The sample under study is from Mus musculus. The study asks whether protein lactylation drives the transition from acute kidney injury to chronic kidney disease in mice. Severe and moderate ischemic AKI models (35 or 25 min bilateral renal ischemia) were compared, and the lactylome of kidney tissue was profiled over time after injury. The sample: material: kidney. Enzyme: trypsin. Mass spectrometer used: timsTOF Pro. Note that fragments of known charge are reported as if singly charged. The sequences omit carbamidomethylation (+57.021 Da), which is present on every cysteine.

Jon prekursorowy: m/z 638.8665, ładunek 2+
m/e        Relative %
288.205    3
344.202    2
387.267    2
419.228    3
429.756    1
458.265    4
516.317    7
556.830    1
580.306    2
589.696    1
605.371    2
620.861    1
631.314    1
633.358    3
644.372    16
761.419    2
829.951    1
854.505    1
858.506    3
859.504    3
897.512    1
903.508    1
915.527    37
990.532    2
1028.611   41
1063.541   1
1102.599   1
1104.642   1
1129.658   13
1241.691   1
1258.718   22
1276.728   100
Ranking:
* FTLGK[+86.0368]QEVIR (0.90)
Theoretical neutral mass: 1275.7187 Da
Error: -0.2 ppm
Intensity explained: 84%
Bond coverage: 8 of 9
From protein: Peptidyl-prolyl cis-trans isomerase FKBP1A (Fkbp1a, P26883)
Location: 49-58
Taxon: Mus musculus
Observed mass: 1275.718 Da
Fragment assignments: 288.205 -> y2 | 344.202 -> b3-H2O | 387.267 -> y3 | 419.228 -> b4 | 429.756 -> y6++ | 458.265 -> y7++ | 516.317 -> y4 | 633.358 -> b5 | 644.372 -> y5 | 761.419 -> b6 | 858.506 -> y6 | 897.512 -> y7-H2O | 915.527 -> y7 | 1028.611 -> y8 | 1129.658 -> y9 | 1276.728 -> precursor